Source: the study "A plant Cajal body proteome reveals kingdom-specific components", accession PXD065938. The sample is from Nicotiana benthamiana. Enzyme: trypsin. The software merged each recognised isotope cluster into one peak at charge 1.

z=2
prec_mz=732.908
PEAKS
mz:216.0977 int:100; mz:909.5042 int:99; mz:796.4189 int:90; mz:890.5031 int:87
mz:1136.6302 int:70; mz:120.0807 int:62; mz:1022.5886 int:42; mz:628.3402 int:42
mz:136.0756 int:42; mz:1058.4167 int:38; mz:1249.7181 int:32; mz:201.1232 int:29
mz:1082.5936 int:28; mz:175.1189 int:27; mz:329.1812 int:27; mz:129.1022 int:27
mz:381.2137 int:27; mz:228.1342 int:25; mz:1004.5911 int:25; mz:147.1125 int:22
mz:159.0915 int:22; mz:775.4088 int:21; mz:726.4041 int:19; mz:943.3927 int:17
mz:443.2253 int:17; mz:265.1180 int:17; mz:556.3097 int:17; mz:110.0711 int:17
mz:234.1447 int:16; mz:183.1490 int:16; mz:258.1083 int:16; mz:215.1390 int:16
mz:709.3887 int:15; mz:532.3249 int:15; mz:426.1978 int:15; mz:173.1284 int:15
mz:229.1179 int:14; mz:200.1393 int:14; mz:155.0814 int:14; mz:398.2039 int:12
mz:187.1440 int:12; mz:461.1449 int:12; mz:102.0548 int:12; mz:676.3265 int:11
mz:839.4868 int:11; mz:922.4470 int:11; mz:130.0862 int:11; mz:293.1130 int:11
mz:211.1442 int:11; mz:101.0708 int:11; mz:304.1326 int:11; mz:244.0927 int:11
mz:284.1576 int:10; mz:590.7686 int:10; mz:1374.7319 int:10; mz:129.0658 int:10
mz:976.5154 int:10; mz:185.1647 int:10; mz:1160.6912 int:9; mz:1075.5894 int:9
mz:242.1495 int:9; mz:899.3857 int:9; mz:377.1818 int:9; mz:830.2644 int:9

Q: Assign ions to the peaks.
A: 147.1125: y1 | 234.1447: y2 | 381.2137: y3 | 709.3887: y6 | 796.4189: y7 | 909.5042: y8 | 1022.5886: y9 | 1136.6302: y10 | 1249.7181: y11 | 216.0977: b2 | 329.1812: b3 | 443.2253: b4 | 556.3097: b5 | 129.1022: y1-18 | 130.0862: y1-17 | 426.1978: b4-17 | 173.1284: int(LS-28) | 187.1440: int(TL-28) | 200.1393: int(NL-28) | 201.1232: int(LS) | 215.1390: int(TL) | 228.1342: int(NL) | 120.0807: immonium F

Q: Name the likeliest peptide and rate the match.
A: TNLNLLSNTLFSK
P(correct): 0.99

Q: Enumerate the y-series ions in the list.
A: y1, y2, y3, y6, y7, y8, y9, y10 and y11.

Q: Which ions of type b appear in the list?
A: b2, b3, b4 and b5.

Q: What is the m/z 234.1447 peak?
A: The peak at m/z 234.1447 is assigned to y2, which represents the last 2 residues (SK), charge 1+.